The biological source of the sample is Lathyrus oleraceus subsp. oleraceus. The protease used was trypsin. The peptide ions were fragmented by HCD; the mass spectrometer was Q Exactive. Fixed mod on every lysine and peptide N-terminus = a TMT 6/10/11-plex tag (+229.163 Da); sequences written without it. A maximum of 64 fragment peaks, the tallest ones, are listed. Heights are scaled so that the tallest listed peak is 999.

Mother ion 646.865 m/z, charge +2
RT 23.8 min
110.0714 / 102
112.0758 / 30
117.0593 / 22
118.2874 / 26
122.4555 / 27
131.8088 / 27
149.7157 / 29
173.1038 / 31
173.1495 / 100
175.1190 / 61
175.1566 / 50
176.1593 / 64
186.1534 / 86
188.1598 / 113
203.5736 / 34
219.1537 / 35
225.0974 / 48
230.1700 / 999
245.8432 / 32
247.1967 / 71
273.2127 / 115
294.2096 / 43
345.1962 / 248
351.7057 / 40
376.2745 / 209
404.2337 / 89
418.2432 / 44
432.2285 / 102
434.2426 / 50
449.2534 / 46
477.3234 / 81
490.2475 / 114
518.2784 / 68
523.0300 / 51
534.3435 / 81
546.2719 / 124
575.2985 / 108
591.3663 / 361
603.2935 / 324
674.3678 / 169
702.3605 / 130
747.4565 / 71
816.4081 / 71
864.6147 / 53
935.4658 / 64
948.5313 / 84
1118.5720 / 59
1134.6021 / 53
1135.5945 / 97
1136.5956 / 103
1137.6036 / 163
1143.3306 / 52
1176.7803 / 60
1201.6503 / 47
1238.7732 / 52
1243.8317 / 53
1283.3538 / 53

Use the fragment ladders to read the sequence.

The precursor appears at m/z 646.865 with charge 2+; its neutral mass is 1291.715 Da.

Reading the y ions from the C-terminus, with water plus a proton (19.018) as the start:
y1 376.2745: +357.2567 = K(+229.16)
y2 477.3234: +101.0489 = T
y3 534.3435: +57.0201 = G
y4 591.3663: +57.0228 = G
y 747.4565: +156.0902 = possibly R, or G + V
y 948.5313: +201.0748 = possibly N + S
Intact peptide (MH+) less the final y ion: 344.19 = D with the terminal +229.16

b ions in order from the N-terminus, measured from a proton (1.007):
b1 345.1962: +344.1889 = D with the terminal +229.16
b2 432.2285: +87.0323 = S
b3 546.2719: +114.0434 = N
b4 603.2935: +57.0216 = G
b5 702.3605: +99.0670 = V
b 816.4081: +114.0476 = a gap consistent with N, or G + G
From the end of the b ladder to the whole peptide (MH+, less water): 458.30 = possibly K(+229.16) + T

The peptide that matches is DSNGVGGTK, with a calculated mass of 1291.714 Da.

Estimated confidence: almost certain, 99%
Assignments:
230.1700 → cleaved tag
591.3663 → y4
603.2935 → b4
345.1962 → b1
376.2745 → y1
674.3678 → a5
702.3605 → b5
546.2719 → b3
575.2985 → a4
432.2285 → b2
404.2337 → a2
948.5313 → y8
477.3234 → y2
534.3435 → y3
747.4565 → y6
816.4081 → b7
518.2784 → a3